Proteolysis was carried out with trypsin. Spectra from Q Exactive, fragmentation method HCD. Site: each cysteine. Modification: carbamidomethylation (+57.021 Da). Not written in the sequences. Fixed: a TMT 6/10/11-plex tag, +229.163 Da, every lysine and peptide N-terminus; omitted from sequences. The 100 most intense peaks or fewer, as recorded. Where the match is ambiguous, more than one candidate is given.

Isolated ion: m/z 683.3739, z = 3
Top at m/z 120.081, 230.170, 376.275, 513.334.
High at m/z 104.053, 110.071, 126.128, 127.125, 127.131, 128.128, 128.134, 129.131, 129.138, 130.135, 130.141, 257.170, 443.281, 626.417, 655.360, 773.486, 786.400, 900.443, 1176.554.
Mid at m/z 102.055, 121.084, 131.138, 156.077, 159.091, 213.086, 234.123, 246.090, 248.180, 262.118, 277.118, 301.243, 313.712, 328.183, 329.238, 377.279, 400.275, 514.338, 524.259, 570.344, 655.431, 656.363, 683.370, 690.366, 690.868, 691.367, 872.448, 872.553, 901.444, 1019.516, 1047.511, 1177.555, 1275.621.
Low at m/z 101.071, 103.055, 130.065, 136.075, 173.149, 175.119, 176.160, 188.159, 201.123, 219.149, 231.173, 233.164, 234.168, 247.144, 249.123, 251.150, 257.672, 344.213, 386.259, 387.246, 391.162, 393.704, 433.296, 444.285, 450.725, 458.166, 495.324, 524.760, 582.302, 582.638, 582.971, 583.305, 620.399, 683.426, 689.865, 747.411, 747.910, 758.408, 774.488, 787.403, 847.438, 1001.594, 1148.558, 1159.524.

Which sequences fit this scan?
{"VNPDMNFEVFIHK": "99%"}

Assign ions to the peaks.
E immonium	102.06
M immonium	104.05
H immonium	110.07
F immonium	120.08
F immonium iso1	121.08
reporter ion	126.13
reporter ion	127.13
reporter ion	127.13
reporter ion	128.13
reporter ion	128.13
reporter ion	129.13
reporter ion	129.14
reporter ion	130.14
reporter ion	130.14
reporter ion	131.14
PD internal	213.09
VF-CO internal	219.15
tag ion	230.17
tag ion iso1	231.17
NF-CO internal	234.12
MN internal	246.09
VF internal	247.14
FE-CO internal	249.12
IH internal	251.15
y2++	257.17
y2++ iso1	257.67
NF internal	262.12
FE internal	277.12
a1	301.24
y3++	313.71
b1	329.24
y1	376.28
y1 iso1	377.28
y4++	387.25
NFE internal	391.16
b2	443.28
b2 iso1	444.29
NPDM internal	458.17
y2-H2O	495.32
y2	513.33
y2 iso1	514.34
y3	626.42
b4	655.36
b4 iso1	656.36
precursor+++	683.37
a5	758.41
y4	773.49
y4 iso1	774.49
b5	786.40
b5 iso1	787.40
a6	872.45
y5	872.55
b6	900.44
b6 iso1	901.44
y6	1001.59
a7	1019.52
b7	1047.51
a8	1148.56
b8-NH3	1159.52
b8	1176.55
b8 iso1	1177.56
b9	1275.62

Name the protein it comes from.
Ras-related GTP-binding protein C (Rragc, Q99K70), residues 166 to 178.